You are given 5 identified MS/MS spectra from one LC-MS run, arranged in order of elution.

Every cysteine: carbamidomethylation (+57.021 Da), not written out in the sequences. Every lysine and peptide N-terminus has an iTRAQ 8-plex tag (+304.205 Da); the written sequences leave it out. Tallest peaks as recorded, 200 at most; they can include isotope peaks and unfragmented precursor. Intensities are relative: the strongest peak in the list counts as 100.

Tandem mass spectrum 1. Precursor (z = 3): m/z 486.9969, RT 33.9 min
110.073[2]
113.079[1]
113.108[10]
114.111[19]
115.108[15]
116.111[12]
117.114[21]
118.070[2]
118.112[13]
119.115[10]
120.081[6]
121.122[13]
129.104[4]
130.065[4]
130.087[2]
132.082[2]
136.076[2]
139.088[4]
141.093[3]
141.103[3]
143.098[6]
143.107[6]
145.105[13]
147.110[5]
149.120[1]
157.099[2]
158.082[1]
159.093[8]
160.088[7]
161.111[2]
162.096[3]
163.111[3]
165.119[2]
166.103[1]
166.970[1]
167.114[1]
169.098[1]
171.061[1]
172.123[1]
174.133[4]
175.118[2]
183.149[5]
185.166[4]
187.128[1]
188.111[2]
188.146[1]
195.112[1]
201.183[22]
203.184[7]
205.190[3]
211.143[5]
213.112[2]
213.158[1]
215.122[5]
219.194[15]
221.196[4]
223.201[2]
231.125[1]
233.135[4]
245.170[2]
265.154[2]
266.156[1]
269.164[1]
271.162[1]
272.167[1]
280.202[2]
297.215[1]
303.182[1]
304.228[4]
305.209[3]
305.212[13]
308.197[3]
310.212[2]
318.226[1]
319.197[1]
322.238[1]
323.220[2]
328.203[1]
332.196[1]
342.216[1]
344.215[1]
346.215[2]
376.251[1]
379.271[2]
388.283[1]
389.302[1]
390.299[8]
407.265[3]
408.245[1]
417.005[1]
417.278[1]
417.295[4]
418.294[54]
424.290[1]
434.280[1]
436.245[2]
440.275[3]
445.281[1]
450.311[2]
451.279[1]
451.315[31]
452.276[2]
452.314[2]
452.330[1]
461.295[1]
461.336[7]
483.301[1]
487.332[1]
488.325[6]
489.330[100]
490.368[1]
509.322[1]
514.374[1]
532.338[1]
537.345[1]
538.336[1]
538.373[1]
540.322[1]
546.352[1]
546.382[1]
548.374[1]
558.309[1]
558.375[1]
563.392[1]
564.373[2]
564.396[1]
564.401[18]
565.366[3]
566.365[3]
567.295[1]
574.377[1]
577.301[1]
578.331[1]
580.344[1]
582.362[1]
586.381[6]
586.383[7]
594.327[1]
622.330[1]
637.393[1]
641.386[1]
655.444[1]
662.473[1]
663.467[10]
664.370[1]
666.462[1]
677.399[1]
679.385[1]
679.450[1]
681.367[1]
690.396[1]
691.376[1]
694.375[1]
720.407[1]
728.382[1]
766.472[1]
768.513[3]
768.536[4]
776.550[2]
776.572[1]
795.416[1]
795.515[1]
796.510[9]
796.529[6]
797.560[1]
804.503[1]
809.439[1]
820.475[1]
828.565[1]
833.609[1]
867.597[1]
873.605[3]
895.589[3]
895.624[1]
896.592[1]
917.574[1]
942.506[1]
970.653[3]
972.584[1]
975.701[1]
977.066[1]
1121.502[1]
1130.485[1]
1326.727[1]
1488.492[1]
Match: LAPPLVIK
Estimated probability: 99%
Other contenders: n/a
PTMs: only the fixed ones; Calculated monoisotopic mass: 1457.9795 Da; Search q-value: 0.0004; Species: Mus musculus
Interpreted peaks: [(451.32, "y1"), (564.40, "y2"), (663.47, "y3"), (776.55, "y4"), (873.61, "y5"), (970.65, "y6"), (418.29, "b1"), (489.33, "b2"), (586.38, "b3"), (796.53, "b5"), (895.59, "b6"), (390.30, "a1"), (461.34, "a2"), (867.60, "a6"), (141.10, "internal AP-CO"), (169.10, "internal AP"), (183.15, "internal PL-CO"), (185.17, "internal LV-CO"), (195.11, "internal PP"), (211.14, "internal PL"), (213.16, "internal LV"), (308.20, "internal PPL"), (310.21, "internal PLV"), (407.27, "internal PPLV"), (305.21, "whole tag"), (113.11, "tag reporter"), (114.11, "tag reporter"), (115.11, "tag reporter"), (116.11, "tag reporter"), (117.11, "tag reporter"), (118.11, "tag reporter"), (119.12, "tag reporter"), (121.12, "tag reporter"), (452.31, "y1 isotope"), (896.59, "b6 isotope")]

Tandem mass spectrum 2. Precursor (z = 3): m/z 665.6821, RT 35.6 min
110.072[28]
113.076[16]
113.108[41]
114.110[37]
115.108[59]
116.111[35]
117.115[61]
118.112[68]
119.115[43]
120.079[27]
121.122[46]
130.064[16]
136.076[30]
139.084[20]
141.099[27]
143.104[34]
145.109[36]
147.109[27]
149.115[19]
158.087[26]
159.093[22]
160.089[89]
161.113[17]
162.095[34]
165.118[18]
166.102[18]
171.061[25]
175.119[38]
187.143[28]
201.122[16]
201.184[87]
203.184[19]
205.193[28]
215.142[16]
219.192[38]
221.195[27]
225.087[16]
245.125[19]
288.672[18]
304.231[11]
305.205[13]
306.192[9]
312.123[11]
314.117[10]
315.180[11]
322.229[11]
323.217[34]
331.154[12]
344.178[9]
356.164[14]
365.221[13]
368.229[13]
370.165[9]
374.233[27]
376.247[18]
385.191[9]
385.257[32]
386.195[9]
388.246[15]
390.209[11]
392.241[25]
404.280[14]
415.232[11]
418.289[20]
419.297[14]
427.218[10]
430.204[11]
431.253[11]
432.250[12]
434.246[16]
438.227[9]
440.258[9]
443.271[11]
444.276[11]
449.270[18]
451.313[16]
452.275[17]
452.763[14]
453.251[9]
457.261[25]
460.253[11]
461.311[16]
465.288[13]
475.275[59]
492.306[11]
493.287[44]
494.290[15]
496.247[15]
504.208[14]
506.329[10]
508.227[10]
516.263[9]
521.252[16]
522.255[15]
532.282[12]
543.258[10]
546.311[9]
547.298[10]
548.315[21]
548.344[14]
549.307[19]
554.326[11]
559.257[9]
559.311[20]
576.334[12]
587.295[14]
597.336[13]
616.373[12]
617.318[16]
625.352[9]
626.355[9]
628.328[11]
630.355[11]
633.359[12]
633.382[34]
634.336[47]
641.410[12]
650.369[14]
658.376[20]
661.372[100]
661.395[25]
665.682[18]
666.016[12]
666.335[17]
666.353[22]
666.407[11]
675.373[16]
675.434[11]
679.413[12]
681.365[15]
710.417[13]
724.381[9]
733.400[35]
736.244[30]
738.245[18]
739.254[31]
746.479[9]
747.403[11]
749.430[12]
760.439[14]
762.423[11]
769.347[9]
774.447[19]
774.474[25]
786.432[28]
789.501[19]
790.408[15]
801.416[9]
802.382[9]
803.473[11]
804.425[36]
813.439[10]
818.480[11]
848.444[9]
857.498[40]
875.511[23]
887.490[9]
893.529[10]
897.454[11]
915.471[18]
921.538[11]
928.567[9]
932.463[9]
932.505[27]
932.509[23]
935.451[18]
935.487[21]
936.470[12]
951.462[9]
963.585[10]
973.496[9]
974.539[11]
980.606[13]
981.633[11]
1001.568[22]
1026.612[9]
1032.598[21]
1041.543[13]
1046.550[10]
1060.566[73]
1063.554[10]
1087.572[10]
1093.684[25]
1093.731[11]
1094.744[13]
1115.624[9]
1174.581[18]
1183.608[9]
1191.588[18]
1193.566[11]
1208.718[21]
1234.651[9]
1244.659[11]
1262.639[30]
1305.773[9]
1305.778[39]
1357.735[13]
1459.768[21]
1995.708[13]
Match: RDVQEQMAVLMQSR
Estimated probability: 99%
Other contenders: n/a
PTMs: only the fixed ones; Calculated monoisotopic mass: 1994.0344 Da; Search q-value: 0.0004; Species: Mus musculus
Interpreted peaks: [(175.12, "y1"), (390.21, "y3"), (521.25, "y4"), (634.34, "y5"), (733.40, "y6"), (804.43, "y7"), (935.49, "y8"), (1063.55, "y9"), (461.31, "b1"), (576.33, "b2"), (288.67, "b2++"), (803.47, "b4"), (932.51, "b5"), (1060.57, "b6"), (1191.59, "b7"), (1262.64, "b8"), (681.37, "b9++"), (245.13, "y2-NH3"), (617.32, "y5-NH3"), (559.31, "b2-NH3"), (658.38, "b3-NH3"), (786.43, "b4-NH3"), (915.47, "b5-NH3"), (1174.58, "b7-NH3"), (587.30, "b7-H2O++"), (548.34, "a2"), (1234.65, "a8"), (665.68, "parent+++"), (113.11, "tag reporter"), (114.11, "tag reporter"), (115.11, "tag reporter"), (116.11, "tag reporter"), (117.12, "tag reporter"), (118.11, "tag reporter"), (119.12, "tag reporter"), (121.12, "tag reporter"), (666.02, "parent+++ isotope"), (666.35, "parent+++ 2nd isotope")]

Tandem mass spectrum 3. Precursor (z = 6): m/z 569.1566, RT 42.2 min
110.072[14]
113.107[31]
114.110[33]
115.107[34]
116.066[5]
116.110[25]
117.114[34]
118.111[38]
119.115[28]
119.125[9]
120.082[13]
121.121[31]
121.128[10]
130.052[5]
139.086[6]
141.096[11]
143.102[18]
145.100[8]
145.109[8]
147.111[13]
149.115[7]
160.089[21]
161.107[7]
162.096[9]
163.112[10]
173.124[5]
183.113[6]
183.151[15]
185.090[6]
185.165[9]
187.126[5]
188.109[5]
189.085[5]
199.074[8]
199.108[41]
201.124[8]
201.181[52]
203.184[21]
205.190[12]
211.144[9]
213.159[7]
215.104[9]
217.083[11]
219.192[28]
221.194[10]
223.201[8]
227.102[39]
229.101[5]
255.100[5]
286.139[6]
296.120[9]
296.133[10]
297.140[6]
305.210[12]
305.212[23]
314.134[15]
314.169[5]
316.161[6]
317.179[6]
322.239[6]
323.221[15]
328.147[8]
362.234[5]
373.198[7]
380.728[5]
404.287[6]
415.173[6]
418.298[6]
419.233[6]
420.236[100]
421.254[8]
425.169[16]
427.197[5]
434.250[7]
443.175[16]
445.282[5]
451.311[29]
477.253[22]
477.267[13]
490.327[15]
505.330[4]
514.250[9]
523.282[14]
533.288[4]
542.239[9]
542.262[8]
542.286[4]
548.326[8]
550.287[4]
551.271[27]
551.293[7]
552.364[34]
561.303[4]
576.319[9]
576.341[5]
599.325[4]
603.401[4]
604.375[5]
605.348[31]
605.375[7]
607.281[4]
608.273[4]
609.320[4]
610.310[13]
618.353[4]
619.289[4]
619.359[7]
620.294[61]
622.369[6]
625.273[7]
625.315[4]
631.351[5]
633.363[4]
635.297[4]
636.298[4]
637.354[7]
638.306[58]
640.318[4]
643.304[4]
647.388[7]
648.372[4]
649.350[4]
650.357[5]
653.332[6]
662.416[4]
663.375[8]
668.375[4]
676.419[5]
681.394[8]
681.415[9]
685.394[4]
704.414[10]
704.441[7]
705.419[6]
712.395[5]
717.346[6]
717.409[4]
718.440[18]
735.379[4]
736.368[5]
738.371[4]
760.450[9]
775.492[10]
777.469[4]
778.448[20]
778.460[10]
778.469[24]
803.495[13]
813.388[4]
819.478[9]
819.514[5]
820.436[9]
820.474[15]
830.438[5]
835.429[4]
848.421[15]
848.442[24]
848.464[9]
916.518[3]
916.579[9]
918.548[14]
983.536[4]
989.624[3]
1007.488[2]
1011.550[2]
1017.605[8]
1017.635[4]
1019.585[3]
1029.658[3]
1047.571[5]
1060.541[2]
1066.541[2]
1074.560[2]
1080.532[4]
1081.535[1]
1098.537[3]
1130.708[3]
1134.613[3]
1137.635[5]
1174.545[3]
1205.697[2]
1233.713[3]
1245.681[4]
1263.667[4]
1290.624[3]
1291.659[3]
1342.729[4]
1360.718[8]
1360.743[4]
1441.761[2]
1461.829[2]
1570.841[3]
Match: DMSPLPESEVTLGKDVVILPETK
Estimated probability: 90%
Other contenders: n/a
PTMs: only the fixed ones; Calculated monoisotopic mass: 3408.9194 Da; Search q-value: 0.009; Species: Mus musculus
Interpreted peaks: [(451.31, "y1"), (552.36, "y2"), (681.42, "y3"), (778.46, "y4"), (420.24, "b1"), (551.27, "b2"), (638.31, "b3"), (848.44, "b5"), (1290.62, "b9"), (760.45, "y4-H2O"), (380.73, "y4-H2O++"), (620.29, "b3-H2O"), (717.35, "b4-H2O"), (830.44, "b5-H2O"), (523.28, "a2"), (610.31, "a3"), (296.12, "internal PES-H2O"), (314.13, "internal PES"), (314.17, "internal DVV"), (328.15, "internal PET"), (443.18, "internal PESE"), (542.24, "internal PESEV"), (605.35, "internal GKD"), (704.41, "internal GKDV"), (305.21, "whole tag"), (113.11, "tag reporter"), (114.11, "tag reporter"), (115.11, "tag reporter"), (116.11, "tag reporter"), (117.11, "tag reporter"), (118.11, "tag reporter"), (119.12, "tag reporter"), (121.12, "tag reporter"), (705.42, "internal GKDV isotope")]

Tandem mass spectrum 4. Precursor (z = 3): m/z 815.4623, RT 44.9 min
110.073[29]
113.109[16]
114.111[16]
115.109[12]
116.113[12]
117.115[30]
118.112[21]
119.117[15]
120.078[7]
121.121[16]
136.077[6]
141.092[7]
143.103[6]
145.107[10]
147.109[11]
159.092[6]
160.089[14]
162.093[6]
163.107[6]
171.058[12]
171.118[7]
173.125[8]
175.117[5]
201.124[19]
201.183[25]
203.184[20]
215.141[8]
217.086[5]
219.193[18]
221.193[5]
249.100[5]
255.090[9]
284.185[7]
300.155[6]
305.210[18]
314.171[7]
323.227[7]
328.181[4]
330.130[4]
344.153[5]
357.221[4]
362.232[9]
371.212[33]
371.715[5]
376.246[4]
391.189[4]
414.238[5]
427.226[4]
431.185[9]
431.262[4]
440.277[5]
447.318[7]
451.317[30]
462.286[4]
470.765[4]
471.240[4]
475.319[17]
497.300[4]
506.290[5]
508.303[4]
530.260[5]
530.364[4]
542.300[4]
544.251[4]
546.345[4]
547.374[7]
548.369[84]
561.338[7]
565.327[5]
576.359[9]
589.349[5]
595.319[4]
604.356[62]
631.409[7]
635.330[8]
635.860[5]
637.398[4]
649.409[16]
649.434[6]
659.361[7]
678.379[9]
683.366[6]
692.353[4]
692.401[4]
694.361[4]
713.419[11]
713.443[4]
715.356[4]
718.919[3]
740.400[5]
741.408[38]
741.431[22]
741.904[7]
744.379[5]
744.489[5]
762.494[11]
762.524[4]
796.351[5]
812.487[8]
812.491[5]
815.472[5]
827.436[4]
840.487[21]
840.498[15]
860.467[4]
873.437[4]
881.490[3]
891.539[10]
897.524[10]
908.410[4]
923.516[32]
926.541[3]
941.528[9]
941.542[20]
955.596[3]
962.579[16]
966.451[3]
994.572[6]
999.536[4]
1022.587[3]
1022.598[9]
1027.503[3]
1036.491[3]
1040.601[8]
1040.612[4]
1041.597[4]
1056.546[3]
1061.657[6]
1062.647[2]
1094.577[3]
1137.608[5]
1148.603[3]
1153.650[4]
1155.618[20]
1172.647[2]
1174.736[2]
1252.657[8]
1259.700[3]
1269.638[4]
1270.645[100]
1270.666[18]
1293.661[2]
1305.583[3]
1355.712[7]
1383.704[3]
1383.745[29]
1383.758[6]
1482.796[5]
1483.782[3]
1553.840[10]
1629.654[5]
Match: GLEHVTVDDLVAEITPK
Estimated probability: 99%
Other contenders: n/a
PTMs: only the fixed ones; Calculated monoisotopic mass: 2443.3784 Da; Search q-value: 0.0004; Species: Mus musculus
Interpreted peaks: [(451.32, "y1"), (548.37, "y2"), (649.41, "y3"), (762.49, "y4"), (891.54, "y5"), (962.58, "y6"), (1061.66, "y7"), (1174.74, "y8"), (362.23, "b1"), (475.32, "b2"), (604.36, "b3"), (741.43, "b4"), (371.21, "b4++"), (840.49, "b5"), (941.54, "b6"), (1040.60, "b7"), (1155.62, "b8"), (1270.67, "b9"), (1383.75, "b10"), (1482.80, "b11"), (1553.84, "b12"), (631.41, "y3-H2O"), (744.49, "y4-H2O"), (923.52, "b6-H2O"), (1022.60, "b7-H2O"), (1137.61, "b8-H2O"), (1252.66, "b9-H2O"), (683.37, "b10-H2O++"), (447.32, "a2"), (576.36, "a3"), (713.42, "a4"), (812.49, "a5"), (201.12, "internal VT"), (300.16, "internal VAE"), (314.17, "internal AEI"), (330.13, "internal VDD"), (110.07, "imm. H"), (305.21, "whole tag"), (113.11, "tag reporter"), (114.11, "tag reporter"), (115.11, "tag reporter"), (116.11, "tag reporter"), (117.12, "tag reporter"), (118.11, "tag reporter"), (119.12, "tag reporter"), (121.12, "tag reporter"), (371.72, "b4++ isotope"), (1041.60, "b7 isotope")]

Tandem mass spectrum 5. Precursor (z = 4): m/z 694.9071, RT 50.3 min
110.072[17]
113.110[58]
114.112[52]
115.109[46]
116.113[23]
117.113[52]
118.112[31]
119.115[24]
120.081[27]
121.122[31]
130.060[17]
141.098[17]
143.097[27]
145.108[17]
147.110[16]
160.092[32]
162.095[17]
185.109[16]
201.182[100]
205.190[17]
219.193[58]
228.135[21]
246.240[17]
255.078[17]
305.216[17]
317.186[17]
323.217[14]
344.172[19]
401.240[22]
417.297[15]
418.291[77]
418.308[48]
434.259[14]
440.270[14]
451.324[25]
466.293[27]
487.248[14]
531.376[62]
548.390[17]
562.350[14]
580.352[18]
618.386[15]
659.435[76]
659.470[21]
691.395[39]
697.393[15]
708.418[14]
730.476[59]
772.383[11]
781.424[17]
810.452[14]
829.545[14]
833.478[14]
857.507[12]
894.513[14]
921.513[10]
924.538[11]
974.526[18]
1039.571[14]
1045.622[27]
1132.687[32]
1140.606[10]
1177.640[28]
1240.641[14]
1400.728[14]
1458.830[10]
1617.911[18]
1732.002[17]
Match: LLQAVTDLGWSRPTLIQEK
Estimated probability: 99%
Other contenders: n/a
PTMs: only the fixed ones; Calculated monoisotopic mass: 2775.6108 Da; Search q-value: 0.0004; Species: Mus musculus
Interpreted peaks: [(451.32, "y1"), (580.35, "y2"), (708.42, "y3"), (1132.69, "y7"), (1732.00, "y12"), (974.53, "y14++"), (418.29, "b1"), (531.38, "b2"), (659.44, "b3"), (730.48, "b4"), (829.55, "b5"), (1045.62, "b7"), (562.35, "y2-H2O"), (691.40, "y3-NH3"), (857.51, "y12-H2O++"), (113.11, "tag reporter"), (114.11, "tag reporter"), (115.11, "tag reporter"), (116.11, "tag reporter"), (117.11, "tag reporter"), (118.11, "tag reporter"), (119.12, "tag reporter"), (121.12, "tag reporter")]

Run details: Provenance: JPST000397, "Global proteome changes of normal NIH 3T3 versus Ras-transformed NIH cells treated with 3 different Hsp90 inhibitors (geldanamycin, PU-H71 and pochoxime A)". Organism(s): Mus musculus. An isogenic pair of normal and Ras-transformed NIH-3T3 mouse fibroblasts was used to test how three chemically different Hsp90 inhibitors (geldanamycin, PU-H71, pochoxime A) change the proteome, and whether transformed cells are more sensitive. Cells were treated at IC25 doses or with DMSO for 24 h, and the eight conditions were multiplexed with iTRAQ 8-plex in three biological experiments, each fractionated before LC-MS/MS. The enzyme used for digestion was trypsin. The data come from TripleTOF 5600.